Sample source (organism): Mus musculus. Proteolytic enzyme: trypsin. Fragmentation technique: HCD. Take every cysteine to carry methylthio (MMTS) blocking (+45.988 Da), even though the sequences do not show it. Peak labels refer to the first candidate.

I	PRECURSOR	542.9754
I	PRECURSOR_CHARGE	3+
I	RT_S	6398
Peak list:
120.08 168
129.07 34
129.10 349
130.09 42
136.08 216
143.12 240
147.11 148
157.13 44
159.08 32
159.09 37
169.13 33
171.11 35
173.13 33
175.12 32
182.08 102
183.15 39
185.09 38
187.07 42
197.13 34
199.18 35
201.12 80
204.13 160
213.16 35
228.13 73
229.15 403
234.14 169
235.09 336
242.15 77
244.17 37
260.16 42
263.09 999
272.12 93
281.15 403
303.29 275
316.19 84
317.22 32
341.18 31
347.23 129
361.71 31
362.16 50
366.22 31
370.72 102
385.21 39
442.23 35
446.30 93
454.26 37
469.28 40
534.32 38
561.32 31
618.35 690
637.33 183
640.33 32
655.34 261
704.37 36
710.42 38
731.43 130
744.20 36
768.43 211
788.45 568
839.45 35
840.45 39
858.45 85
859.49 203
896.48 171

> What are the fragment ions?
y1 +K = 147.11, y2 +S = 234.14, y3 +L = 347.23, y4 +V = 446.30, y5 +D = 561.32, y6 +G = 618.35, y7 +I = 731.43, y7(2+) = 366.22, y8 +G = 788.45, y9 +A = 859.49, b2 +GE = 187.07, b7 = 655.34, b8 +L = 768.43, b9 +A = 839.45, b10 +G = 896.48, y1-H2O = 129.10, y1-NH3 = 130.09, b7-H2O = 637.33, a2 = 159.08, GIG internal = 228.13, LAG internal = 242.15, GDV internal = 272.12, PVGS internal = 341.18, IGDV internal = 385.21, EKPV internal = 454.26

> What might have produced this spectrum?
GEKPVGSLAGIGDVLSK
Probability correct: 99%

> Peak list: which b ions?
b2, b7, b8, b9 and b10.

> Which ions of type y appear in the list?
y1, y2, y3, y4, y5, y6, y7, y8 and y9.

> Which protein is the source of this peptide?
Barrier-to-autointegration factor (Banf1, O54962), residues 16 to 32.